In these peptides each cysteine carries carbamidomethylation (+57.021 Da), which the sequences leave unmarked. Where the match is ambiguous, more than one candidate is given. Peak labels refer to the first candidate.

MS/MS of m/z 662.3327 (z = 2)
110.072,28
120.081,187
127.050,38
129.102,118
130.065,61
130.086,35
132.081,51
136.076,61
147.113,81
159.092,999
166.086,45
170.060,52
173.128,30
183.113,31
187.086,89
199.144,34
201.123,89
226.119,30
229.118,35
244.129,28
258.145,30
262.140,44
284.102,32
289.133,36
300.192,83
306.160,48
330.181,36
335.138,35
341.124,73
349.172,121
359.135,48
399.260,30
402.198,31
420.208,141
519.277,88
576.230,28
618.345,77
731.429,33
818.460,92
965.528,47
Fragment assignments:
- 147.113: y1
- 262.140: y2
- 349.172: y3
- 420.208: y4
- 519.277: y5
- 618.345: y6
- 731.429: y7
- 818.460: y8
- 965.528: y9
- 359.135: b3
- 129.102: y1-H2O
- 130.086: y1-NH3
- 244.129: y2-H2O
- 402.198: y4-H2O
- 341.124: b3-H2O
- 173.128: internal SI-CO
- 183.113: internal SI-H2O
- 199.144: internal VV
- 201.123: internal SI
- 258.145: internal VAS
- 300.192: internal SIV
- 399.260: internal SIVV
- 120.081: immonium F
- 159.092: immonium W
Assignment: GDWFSIVVASDK, probability 99%
PTMs: none | Molecular formula: C61H90N14O19 | Precursor error: +0.1 ppm | Matched intensity: 78% | Bonds covered: 9 of 11 | Peptide ends: one end was not made by the enzyme | Residues the ladder does not order: G1-W3

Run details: The sample analysed here came from Rattus norvegicus. Sample details: method: nanoLC-MS/MS, data-dependent acquisition, label-free. enzyme=trypsin.